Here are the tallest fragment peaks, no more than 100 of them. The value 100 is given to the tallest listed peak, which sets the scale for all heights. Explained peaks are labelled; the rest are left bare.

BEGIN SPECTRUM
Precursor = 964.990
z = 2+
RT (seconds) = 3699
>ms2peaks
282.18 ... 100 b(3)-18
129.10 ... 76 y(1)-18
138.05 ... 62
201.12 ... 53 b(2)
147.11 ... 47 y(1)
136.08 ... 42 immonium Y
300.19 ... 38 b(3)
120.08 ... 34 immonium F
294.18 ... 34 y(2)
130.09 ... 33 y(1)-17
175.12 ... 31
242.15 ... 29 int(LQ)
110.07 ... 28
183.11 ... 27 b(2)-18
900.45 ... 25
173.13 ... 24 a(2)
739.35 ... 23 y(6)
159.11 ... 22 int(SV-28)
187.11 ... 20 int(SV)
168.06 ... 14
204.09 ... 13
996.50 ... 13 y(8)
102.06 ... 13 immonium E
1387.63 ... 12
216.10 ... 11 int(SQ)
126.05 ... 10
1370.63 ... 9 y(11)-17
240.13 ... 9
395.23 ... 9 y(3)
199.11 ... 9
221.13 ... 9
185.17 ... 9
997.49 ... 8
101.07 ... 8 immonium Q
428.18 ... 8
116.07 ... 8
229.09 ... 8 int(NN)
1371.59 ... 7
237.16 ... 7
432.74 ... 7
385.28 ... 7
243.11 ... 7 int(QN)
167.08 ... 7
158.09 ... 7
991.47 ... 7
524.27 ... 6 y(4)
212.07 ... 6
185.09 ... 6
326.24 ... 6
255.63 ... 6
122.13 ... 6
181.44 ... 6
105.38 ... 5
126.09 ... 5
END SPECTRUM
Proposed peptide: ISVLQNNYEKSQETFK picked at isotope +1 (confidence 0.85)
Mods: none
Theoretical neutral mass: 1926.9687 Da
Bond coverage: 8 of 15
Protein match: Early endosome antigen 1 (EEA1, Q15075)
Location: 1014-1029
Observed mass: 1927.965 Da (M+1 peak)
Order not shown by the fragments: I1-S2, L4-Y8, E9-K10, S11-Q12

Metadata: The sample material stems from Homo sapiens. Enzyme used for proteolysis: trypsin. Fragmented by HCD.